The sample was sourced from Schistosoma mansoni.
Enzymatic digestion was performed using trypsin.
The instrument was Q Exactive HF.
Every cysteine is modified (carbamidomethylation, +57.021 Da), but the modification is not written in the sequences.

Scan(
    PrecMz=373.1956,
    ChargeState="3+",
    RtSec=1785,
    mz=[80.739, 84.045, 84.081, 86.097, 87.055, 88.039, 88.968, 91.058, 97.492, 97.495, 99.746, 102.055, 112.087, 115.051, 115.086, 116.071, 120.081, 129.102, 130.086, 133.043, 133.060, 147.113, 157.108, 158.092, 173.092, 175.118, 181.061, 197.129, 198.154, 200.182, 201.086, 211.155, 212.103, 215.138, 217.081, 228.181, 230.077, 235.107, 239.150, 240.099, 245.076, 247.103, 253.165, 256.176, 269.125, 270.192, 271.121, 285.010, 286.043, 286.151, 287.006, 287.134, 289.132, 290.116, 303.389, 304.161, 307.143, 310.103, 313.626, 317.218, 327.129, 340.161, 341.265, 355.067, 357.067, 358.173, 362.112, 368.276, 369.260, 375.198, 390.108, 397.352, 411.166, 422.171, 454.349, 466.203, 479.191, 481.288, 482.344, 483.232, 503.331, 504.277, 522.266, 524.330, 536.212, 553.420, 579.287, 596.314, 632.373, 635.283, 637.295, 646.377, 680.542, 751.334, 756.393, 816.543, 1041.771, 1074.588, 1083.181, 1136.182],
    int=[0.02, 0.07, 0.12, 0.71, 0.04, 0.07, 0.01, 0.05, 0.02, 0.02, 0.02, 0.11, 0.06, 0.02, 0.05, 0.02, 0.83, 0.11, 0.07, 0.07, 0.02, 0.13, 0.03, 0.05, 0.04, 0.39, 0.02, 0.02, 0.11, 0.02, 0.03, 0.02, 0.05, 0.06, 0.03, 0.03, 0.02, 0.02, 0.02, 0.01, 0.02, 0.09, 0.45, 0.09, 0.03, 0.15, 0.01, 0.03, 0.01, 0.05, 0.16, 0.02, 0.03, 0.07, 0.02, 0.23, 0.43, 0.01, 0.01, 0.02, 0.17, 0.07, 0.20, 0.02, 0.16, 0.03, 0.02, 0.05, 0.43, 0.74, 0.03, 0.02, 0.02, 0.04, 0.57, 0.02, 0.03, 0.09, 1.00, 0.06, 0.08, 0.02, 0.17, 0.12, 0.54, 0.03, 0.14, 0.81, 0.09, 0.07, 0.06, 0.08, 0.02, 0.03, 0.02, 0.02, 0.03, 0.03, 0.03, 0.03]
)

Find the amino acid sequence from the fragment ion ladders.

Converting the precursor at m/z 373.1956 (3+) to neutral mass gives 1116.565 Da.

The y ions, taken from the C-terminus, build up from water plus a proton (19.018):
y1 175.118: +156.100 = R
y2 304.161: +129.043 = E
y3 375.198: +71.037 = A
y4 522.266: +147.068 = F
y5 637.295: +115.029 = D
y6 751.334: +114.039 = N
Between the last y ion and the whole peptide (MH+): 366.24 = a gap, left open

From a start of one proton (1.007), the b ions read from the N-terminal end:
b2 270.192: +269.185 = maybe L/I + R; order not shown
b4 481.288: +211.096 = maybe N + P; order not shown
b5 596.314: +115.026 = D

Across the two ladders, b 270.192 to the complement of y 751.334: 97.05 = P

What the steps support is [gap 269.185]PNDFAER; they leave the rest open.

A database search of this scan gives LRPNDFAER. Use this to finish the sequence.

Gap 269.185 -> LR (269.185)
The peptide's calculated mass is 1116.568 Da.

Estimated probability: 0.99
Peak labels: 175.118 y(1) +R, 304.161 y(2) +E, 375.198 y(3) +A, 522.266 y(4) +F, 637.295 y(5) +D, 751.334 y(6) +N, 270.192 b(2) +LR, 481.288 b(4) +PN, 596.314 b(5) +D, 157.108 y(1)-H2O, 158.092 y(1)-NH3, 286.151 y(2)-H2O, 287.134 y(2)-NH3, 358.173 y(3)-NH3, 253.165 b(2)-NH3, 579.287 b(5)-NH3, 173.092 internal AE-CO, 201.086 internal AE, 212.103 internal PN, 230.077 internal ND, 327.129 internal PND, 483.232 internal RPND, 84.045 imm(E-H2O), 86.097 imm(L/I), 87.055 imm(N), 88.039 imm(D), 102.055 imm(E), 112.087 imm(R-NH3), 120.081 imm(F)